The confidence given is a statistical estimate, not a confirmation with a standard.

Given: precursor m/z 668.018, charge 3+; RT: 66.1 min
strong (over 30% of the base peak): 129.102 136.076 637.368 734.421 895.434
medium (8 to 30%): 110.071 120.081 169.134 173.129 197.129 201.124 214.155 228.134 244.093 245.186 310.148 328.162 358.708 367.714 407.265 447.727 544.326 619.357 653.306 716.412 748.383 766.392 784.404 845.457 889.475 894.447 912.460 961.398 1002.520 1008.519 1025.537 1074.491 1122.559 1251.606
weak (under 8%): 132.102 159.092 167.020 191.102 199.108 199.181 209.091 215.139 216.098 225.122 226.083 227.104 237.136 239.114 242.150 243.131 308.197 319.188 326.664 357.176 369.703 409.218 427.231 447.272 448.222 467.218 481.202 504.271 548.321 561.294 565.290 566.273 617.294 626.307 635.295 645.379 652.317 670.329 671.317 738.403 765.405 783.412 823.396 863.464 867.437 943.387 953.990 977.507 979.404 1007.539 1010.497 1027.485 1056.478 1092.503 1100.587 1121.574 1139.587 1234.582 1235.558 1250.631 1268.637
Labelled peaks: y(2) +TA 191.102; y(3) +H 328.162; y(4) +V 427.231; y(6) +PL 637.368; y(6)++ 319.188; y(7) +P 734.421; y(7)++ 367.714; y(8) +E 863.464; y(9) +N 977.507; b(2) +QL 242.150; b(6) 670.329; b(7) +I 783.412; b(8) +E 912.460; b(9) +L 1025.537; b(10) +N 1139.587; b(11) +E 1268.637; y(3)-H2O 310.148; y(4)-H2O 409.218; y(6)-H2O 619.357; y(7)-H2O 716.412; y(7)-H2O++ 358.708; y(8)-H2O 845.457; b(2)-NH3 225.122; b(5)-H2O 565.290; b(5)-NH3 566.273; b(6)-H2O 652.317; b(6)-NH3 653.306; b(6)-H2O++ 326.664; b(7)-H2O 765.405; b(7)-NH3 766.392; b(8)-H2O 894.447; b(8)-NH3 895.434; b(8)-H2O++ 447.727; b(8)-NH3++ 448.222; b(9)-H2O 1007.539; b(9)-NH3 1008.519; b(9)-H2O++ 504.271; b(10)-H2O 1121.574; b(10)-NH3 1122.559; b(10)-H2O++ 561.294; b(11)-NH3 1251.606; b(11)-NH3++ 626.307; a(2) 214.155; int(SI-CO) 173.129; int(EP-CO) 199.108; int(SI) 201.124; int(EP-H2O) 209.091; int(NE-CO) 216.098; int(NE-H2O) 226.083; int(EP) 227.104; int(LN) 228.134; int(VH) 237.136; int(HT) 239.114; int(NE) 244.093; int(PPL) 308.197; int(ELN) 357.176; int(PPLV) 407.265; int(PLVH) 447.272; int(PPLVH) 544.326; int(PLVHT) 548.321; immonium H 110.071; immonium F 120.081
ID: QLGFHSIELNEPPLVHTA
Chance of being right: 99%
Molecular formula: C91H140N24O27 | Monoisotopic mass: 2001.0320 Da | Explained intensity: 71% | Bonds covered: 11 of 17 | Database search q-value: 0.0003 | Source protein: Proteasome subunit beta type-6 (PSMB6, P28072) | Location: 96-113 | Species: Homo sapiens | Precursor neutral mass: 2001.032 Da | Order not fixed by the main ion series: Q1-L2, G3-S6, P13-L14, T17-A18

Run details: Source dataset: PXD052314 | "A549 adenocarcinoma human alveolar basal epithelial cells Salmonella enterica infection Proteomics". Species in the dataset: Escherichia coli and Homo sapiens. The study asks whether proteasome-derived peptides act as antimicrobial defense peptides and how proteasome composition changes during bacterial infection. A549 lung epithelial cells were infected with Salmonella enterica for 1 or 4 hours in triplicate and analysed by whole-cell shotgun proteomics, peptidomics of proteasome-derived peptides (MAPP) and proteasome pull-down proteomics. Sample details: strain: A549; material: cells. Data were acquired on peptides that had not been treated with a protease. Instrument and fragmentation method: Orbitrap Exploris 480, HCD.